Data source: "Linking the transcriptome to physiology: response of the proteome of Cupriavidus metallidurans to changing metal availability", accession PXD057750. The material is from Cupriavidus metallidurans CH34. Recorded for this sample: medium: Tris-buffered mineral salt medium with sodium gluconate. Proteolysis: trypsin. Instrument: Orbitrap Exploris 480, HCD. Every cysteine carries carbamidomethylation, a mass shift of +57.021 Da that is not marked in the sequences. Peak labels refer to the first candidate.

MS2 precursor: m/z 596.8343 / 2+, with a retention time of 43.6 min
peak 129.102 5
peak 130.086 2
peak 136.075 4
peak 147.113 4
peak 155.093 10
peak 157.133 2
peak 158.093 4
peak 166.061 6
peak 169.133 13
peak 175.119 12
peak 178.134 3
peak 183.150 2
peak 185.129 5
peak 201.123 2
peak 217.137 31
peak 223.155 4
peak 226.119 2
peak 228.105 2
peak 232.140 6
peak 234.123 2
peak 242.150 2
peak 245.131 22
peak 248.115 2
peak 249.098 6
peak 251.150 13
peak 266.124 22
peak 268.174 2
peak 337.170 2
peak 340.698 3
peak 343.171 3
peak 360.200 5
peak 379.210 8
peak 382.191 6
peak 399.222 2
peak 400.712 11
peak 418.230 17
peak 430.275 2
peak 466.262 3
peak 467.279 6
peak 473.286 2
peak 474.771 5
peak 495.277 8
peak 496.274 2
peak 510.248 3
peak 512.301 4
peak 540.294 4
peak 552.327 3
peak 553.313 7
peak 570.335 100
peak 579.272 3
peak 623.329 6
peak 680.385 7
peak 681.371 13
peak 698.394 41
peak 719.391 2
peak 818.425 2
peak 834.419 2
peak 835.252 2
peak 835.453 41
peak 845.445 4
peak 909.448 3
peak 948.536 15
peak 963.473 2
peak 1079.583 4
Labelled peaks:
  158.09 y1-NH3
  175.12 y1
  217.14 a2
  223.16 IH-CO internal
  226.12 QP internal
  245.13 b2
  251.15 IH internal
  266.12 HQ internal
  343.17 y4-NH3
  360.20 y4
  379.21 IHQ internal
  382.19 MIH internal
  418.23 y8^2
  466.26 y9-NH3^2
  467.28 a4
  473.29 y5
  474.77 y9^2
  495.28 b4
  510.25 MIHQ internal
  540.29 y10^2
  553.31 y6-NH3
  570.34 y6
  623.33 b5
  681.37 y7-NH3
  698.39 y7
  818.43 y8-NH3
  835.45 y8
  948.54 y9
  1079.58 y10
Interpretation: IMIHQPLGGAR
Estimated confidence: high
Calculated mass: 1191.6546 Da
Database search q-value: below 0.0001
Protein match: ATP-dependent Clp protease proteolytic subunit (clpP, Q1LM62)
Taxon: Cupriavidus metallidurans
Neutral mass: 1191.654 Da